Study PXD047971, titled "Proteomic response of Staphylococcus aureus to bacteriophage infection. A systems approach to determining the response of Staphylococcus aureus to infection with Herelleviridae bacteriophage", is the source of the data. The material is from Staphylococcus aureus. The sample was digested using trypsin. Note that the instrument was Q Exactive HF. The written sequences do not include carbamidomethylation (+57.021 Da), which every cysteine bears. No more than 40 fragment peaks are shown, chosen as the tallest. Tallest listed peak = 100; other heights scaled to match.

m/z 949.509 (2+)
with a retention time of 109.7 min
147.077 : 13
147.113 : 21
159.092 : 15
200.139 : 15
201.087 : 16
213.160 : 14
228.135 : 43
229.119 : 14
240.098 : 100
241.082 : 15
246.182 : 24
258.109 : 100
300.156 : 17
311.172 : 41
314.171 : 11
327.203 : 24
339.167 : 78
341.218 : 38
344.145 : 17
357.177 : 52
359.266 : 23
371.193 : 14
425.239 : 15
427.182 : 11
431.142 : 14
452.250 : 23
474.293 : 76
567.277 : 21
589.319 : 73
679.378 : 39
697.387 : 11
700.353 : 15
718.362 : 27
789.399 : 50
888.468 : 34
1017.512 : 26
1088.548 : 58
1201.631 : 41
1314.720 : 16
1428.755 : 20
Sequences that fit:
* EQVLNLLAEVAEN[+0.9840]DIVK (confidence 0.99)
Matched intensity: 93%
Bond coverage: 15 of 16
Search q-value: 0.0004
Protein match: D-alanyl carrier protein (dltC, P0C426)
Position in protein: 5-21
Protein's organism: Staphylococcus aureus
Precursor neutral mass: 1897.003 Da
Order not shown by the fragments: E1-Q2
Ions assigned: y1 (147.113) | y2 (246.182) | y3 (359.266) | y4 (474.293) | y5 (589.319) | y6 (718.362) | y7 (789.399) | y8 (888.468) | y9 (1017.512) | y10 (1088.548) | y11 (1201.631) | y12 (1314.720) | y13 (1428.755) | b2 (258.109) | b3 (357.177) | b6 (697.387) | y6-H2O (700.353) | b2-H2O (240.098) | b2-NH3 (241.082) | b3-H2O (339.167) | b4-H2O (452.250) | b5-NH3 (567.277) | b6-H2O (679.378) | int(QV-CO) (200.139) | int(AE) (201.087) | int(VL) (213.160) | int(QV) (228.135) | int(EV) (229.119) | int(AEV) (300.156) | int(LAE) (314.171) | int(VLN) (327.203) | int(QVL) (341.218) | int(N[+0.9840]DI) (344.145) | int(AEVA) (371.193) | int(AEN[+0.9840]D) (431.142)